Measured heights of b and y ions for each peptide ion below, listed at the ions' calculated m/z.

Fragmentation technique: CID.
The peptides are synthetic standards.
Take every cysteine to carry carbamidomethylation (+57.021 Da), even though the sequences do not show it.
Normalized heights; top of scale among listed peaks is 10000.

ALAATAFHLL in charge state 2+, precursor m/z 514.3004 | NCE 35
m=185.128 i=2800 (b2)
m=245.186 i=1000 (y2)
m=256.166 i=3000 (b3)
m=327.203 i=2600 (b4)
m=351.203 i=100 (y6++)
m=382.245 i=2000 (y3)
m=386.721 i=300 (y7++)
m=392.211 i=300 (b8++)
m=422.240 i=1000 (y8++)
m=428.250 i=2400 (b5)
m=448.753 i=1100 (b9++)
m=478.782 i=800 (y9++)
m=499.287 i=5601 (b6)
m=529.313 i=5200 (y4)
m=600.350 i=4600 (y5)
m=646.356 i=1300 (b7)
m=701.398 i=7100 (y6)
m=772.435 i=4399 (y7)
m=783.415 i=2300 (b8)
m=843.472 i=10000 (y8)
m=896.499 i=1000 (b9)

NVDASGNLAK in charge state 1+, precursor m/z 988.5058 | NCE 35
m=329.146 i=200 (b3)
m=331.234 i=300 (y3)
m=400.183 i=400 (b4)
m=445.277 i=900 (y4)
m=487.215 i=400 (b5)
m=502.298 i=1700 (y5)
m=544.236 i=300 (b6)
m=589.330 i=2400 (y6)
m=658.279 i=1100 (b7)
m=660.367 i=10000 (y7)
m=771.363 i=4700 (b8)
m=775.394 i=3999 (y8)
m=842.400 i=2700 (b9)
m=874.463 i=800 (y9)

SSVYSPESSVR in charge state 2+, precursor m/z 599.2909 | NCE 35
m=175.119 i=200 (y1)
m=274.140 i=1600 (b3)
m=337.677 i=300 (y6++)
m=361.219 i=500 (y3)
m=381.193 i=200 (y7++)
m=437.203 i=2200 (b4)
m=448.251 i=500 (y4)
m=462.725 i=500 (y8++)
m=524.235 i=2500 (b5)
m=555.775 i=400 (y10++)
m=577.294 i=300 (y5)
m=674.347 i=9902 (y6)
m=750.330 i=200 (b7)
m=761.379 i=10000 (y7)
m=837.362 i=200 (b8)
m=924.442 i=8901 (y8)
m=1023.511 i=1100 (y9)

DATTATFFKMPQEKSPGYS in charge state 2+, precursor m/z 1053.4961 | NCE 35
m=326.135 i=100 (y3)
m=389.167 i=100 (b4)
m=423.187 i=4199 (y4)
m=460.204 i=300 (b5)
m=492.245 i=300 (b9++)
m=510.219 i=2100 (y5)
m=557.766 i=100 (b10++)
m=561.251 i=700 (b6)
m=562.258 i=300 (y10++)
m=626.306 i=200 (y11++)
m=638.314 i=1400 (y6)
m=670.321 i=100 (b12++)
m=699.840 i=200 (y12++)
m=708.320 i=600 (b7)
m=734.842 i=200 (b13++)
m=767.357 i=800 (y7)
m=773.374 i=200 (y13++)
m=798.890 i=300 (b14++)
m=823.898 i=1801 (y14++)
m=842.406 i=3401 (b15++)
m=855.388 i=1400 (b8)
m=859.416 i=700 (y15++)
m=890.932 i=700 (b16++)
m=895.416 i=600 (y8)
m=909.940 i=900 (y16++)
m=919.443 i=400 (b17++)
m=960.464 i=1300 (y17++)
m=983.483 i=1899 (b9)
m=992.468 i=10000 (y9)
m=995.983 i=3799 (y18++)
m=1000.975 i=4399 (b18++)
m=1114.524 i=9302 (b10)
m=1123.509 i=4399 (y10)
m=1211.577 i=400 (b11)
m=1251.604 i=3000 (y11)
m=1339.635 i=1200 (b12)
m=1398.672 i=3301 (y12)
m=1468.678 i=2200 (b13)
m=1545.741 i=1600 (y13)
m=1596.773 i=5200 (b14)
m=1646.788 i=1100 (y14)
m=1683.805 i=3701 (b15)
m=1717.825 i=300 (y15)

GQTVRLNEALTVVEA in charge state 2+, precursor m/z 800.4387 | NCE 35
m=318.166 i=1177 (y3)
m=385.219 i=235 (b7++)
m=386.203 i=118 (b4)
m=417.234 i=471 (y4)
m=485.259 i=353 (b9++)
m=518.282 i=1412 (y5)
m=541.801 i=1059 (b10++)
m=542.305 i=706 (b5)
m=592.325 i=1530 (b11++)
m=607.841 i=353 (y11++)
m=631.366 i=823 (y6)
m=641.859 i=3530 (b12++)
m=655.389 i=941 (b6)
m=657.375 i=353 (y12++)
m=691.394 i=6118 (b13++)
m=702.403 i=941 (y7)
m=707.899 i=1412 (y13++)
m=755.915 i=10000 (b14++)
m=769.432 i=3059 (b7)
m=831.446 i=353 (y8)
m=898.474 i=941 (b8)
m=945.489 i=235 (y9)
m=969.511 i=1177 (b9)
m=1058.573 i=235 (y10)
m=1082.595 i=4119 (b10)
m=1183.643 i=1530 (b11)
m=1214.674 i=118 (y11)
m=1282.711 i=3882 (b12)
m=1381.780 i=1530 (b13)
m=1414.790 i=118 (y13)

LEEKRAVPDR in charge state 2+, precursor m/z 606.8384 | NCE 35
m=175.119 i=1200 (y1)
m=243.134 i=200 (b2)
m=328.690 i=100 (b5++)
m=357.206 i=100 (y6++)
m=372.177 i=100 (b3)
m=387.199 i=1100 (y3)
m=413.743 i=100 (b7++)
m=421.254 i=5898 (y7++)
m=462.269 i=100 (b8++)
m=486.267 i=3999 (y4)
m=500.271 i=100 (b4)
m=519.783 i=500 (b9++)
m=550.296 i=400 (y9++)
m=557.304 i=1400 (y5)
m=656.373 i=500 (b5)
m=713.405 i=200 (y6)
m=727.410 i=200 (b6)
m=826.478 i=1600 (b7)
m=1038.558 i=10000 (b9)

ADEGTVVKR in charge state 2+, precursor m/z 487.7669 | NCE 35
m=175.119 i=1899 (y1)
m=187.071 i=700 (b2)
m=303.214 i=500 (y2)
m=316.114 i=300 (b3)
m=330.214 i=5200 (y6++)
m=373.135 i=300 (b4)
m=394.735 i=10000 (y7++)
m=400.711 i=500 (b8++)
m=402.282 i=1200 (y3)
m=452.248 i=2100 (y8++)
m=474.183 i=200 (b5)
m=501.351 i=1300 (y4)
m=573.251 i=300 (b6)
m=602.398 i=1000 (y5)
m=659.420 i=2400 (y6)
m=672.320 i=300 (b7)
m=788.462 i=800 (y7)
m=800.415 i=500 (b8)

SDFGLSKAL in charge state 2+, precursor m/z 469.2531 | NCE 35
m=203.139 i=4900 (y2)
m=331.234 i=1400 (y3)
m=350.135 i=2200 (b3)
m=368.187 i=5298 (b7++)
m=403.706 i=3101 (b8++)
m=407.156 i=1200 (b4)
m=418.266 i=7598 (y4)
m=425.737 i=200 (y8++)
m=520.240 i=4500 (b5)
m=531.350 i=2300 (y5)
m=588.372 i=6899 (y6)
m=607.272 i=1300 (b6)
m=735.440 i=10000 (y7)
m=806.404 i=8198 (b8)

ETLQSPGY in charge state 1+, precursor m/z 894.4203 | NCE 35
m=336.155 i=4238 (y3)
m=423.187 i=5000 (y4)
m=472.240 i=544 (b4)
m=551.246 i=1522 (y5)
m=559.272 i=10000 (b5)
m=656.325 i=435 (b6)
m=664.330 i=1305 (y6)
m=713.346 i=1740 (b7)

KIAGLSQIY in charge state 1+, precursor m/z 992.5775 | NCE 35
m=483.329 i=1100 (b5)
m=570.361 i=2100 (b6)
m=680.361 i=700 (y6)
m=698.420 i=2000 (b7)
m=751.398 i=600 (y7)
m=811.504 i=10000 (b8)
m=864.483 i=300 (y8)

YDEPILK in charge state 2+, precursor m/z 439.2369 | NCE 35
m=147.113 i=4199 (y1)
m=235.670 i=200 (y4++)
m=260.197 i=1600 (y2)
m=279.098 i=5601 (b2)
m=300.192 i=300 (y5++)
m=357.705 i=1000 (y6++)
m=373.281 i=1200 (y3)
m=408.140 i=8799 (b3)
m=470.334 i=4299 (y4)
m=505.193 i=1000 (b4)
m=599.376 i=10000 (y5)
m=618.277 i=3799 (b5)
m=714.403 i=7402 (y6)
m=731.361 i=9399 (b6)

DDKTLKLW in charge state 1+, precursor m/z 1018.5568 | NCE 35
m=359.156 i=200 (b3)
m=446.276 i=800 (y3)
m=460.204 i=500 (b4)
m=559.360 i=400 (y4)
m=573.288 i=2500 (b5)
m=660.408 i=400 (y5)
m=701.383 i=2700 (b6)
m=788.503 i=1899 (y6)
m=814.467 i=10000 (b7)
m=903.530 i=1899 (y7)